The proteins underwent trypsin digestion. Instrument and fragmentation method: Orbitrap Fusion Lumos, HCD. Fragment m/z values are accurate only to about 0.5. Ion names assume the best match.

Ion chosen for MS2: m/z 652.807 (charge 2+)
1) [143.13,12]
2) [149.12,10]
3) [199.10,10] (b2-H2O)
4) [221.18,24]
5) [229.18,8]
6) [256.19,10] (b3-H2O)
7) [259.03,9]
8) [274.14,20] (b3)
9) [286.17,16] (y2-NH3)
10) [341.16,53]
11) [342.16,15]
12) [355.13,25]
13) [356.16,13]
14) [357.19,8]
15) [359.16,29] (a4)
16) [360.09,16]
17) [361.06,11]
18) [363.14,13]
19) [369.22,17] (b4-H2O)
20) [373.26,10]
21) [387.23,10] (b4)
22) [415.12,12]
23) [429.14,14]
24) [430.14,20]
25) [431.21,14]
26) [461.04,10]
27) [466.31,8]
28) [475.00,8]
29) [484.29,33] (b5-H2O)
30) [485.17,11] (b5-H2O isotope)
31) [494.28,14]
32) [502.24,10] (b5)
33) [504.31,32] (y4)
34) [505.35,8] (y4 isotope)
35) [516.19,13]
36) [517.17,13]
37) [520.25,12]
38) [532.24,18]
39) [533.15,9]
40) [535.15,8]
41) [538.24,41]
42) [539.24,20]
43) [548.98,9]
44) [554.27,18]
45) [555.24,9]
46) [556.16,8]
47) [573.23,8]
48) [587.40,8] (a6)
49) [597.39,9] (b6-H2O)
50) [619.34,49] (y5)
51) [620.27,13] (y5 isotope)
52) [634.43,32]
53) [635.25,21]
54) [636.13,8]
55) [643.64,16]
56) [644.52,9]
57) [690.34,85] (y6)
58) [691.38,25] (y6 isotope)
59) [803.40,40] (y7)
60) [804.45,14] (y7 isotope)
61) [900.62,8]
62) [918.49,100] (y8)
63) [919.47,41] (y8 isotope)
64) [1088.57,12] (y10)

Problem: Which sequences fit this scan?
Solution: ESGIDLADSNQR
Confidence in the match: 0.99

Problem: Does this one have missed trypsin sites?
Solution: Zero.

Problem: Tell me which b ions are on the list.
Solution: b3, b4 and b5.